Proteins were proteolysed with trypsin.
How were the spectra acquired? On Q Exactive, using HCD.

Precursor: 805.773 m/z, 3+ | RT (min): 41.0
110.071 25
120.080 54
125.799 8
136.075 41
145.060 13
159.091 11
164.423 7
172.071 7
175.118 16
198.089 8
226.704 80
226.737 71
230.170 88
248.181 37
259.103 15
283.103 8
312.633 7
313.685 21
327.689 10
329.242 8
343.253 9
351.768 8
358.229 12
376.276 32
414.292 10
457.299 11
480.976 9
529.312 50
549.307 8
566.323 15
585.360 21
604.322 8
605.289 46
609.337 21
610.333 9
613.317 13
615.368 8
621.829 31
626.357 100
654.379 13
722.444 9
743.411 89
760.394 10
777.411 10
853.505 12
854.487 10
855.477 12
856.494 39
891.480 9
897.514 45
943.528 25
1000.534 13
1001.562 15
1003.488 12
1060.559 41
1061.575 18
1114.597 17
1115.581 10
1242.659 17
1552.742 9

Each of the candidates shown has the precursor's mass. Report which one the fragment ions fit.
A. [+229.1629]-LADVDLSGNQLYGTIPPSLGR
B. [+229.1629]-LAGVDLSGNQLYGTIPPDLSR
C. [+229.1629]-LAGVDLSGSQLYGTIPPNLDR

The answer is [+229.1629]-LADVDLSGNQLYGTIPPSLGR, option A. b and y ion matches: 14 for A, 3 for B and 3 for C.

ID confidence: 99%
Fragment annotation:
136.075  imm. Y
145.060  SG internal
172.071  GN internal
175.118  y_1
230.170  tag ion
259.103  SGN internal
313.685  y_6^2+
343.253  b_1
414.292  b_2
529.312  b_3
609.337  y_6-17
610.333  y_6-17 13C
626.357  y_6
743.411  b_5
856.494  b_6
897.514  y_9
943.528  b_7
1000.534  b_8
1060.559  y_10
1061.575  y_10 13C
1114.597  b_9
1242.659  b_10